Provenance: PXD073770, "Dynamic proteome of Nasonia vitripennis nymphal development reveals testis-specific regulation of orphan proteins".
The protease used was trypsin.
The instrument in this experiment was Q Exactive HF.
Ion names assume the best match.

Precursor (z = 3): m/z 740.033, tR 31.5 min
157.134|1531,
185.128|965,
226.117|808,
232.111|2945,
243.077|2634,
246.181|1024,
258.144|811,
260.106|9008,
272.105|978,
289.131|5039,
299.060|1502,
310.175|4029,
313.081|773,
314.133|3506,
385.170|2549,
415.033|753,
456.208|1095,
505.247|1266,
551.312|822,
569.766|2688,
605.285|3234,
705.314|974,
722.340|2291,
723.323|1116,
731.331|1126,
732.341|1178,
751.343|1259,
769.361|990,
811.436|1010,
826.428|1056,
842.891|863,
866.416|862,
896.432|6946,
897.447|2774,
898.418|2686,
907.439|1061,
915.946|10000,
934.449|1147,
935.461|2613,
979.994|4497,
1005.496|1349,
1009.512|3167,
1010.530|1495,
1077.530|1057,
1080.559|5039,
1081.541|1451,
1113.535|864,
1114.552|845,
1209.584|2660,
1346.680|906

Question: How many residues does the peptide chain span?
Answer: The peptide is 19 residues long.

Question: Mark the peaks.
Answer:
157.134 int. AI-CO
185.128 int. AI
226.117 int. PQ
232.111 a2
260.106 b2
289.131 int. C(+57.02)K
310.175 y2
505.247 b9++
551.312 y4
569.766 b10++
605.285 b11++
896.432 y7
898.418 b16++
907.439 y16-NH3++
915.946 y16++
979.994 y17++
1009.512 y8
1080.559 y9
1209.584 b11
1346.680 y11

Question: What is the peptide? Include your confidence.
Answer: VC(+57.02)KPQTSAHEAITEDQLYK (99%)

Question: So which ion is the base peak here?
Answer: The ion at m/z 915.946 is y16++, corresponding to the last 16 residues (PQTSAHEAITEDQLYK), charge 2+.

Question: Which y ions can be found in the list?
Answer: y2, y4, y7, y8, y9, y11, y16 and y17.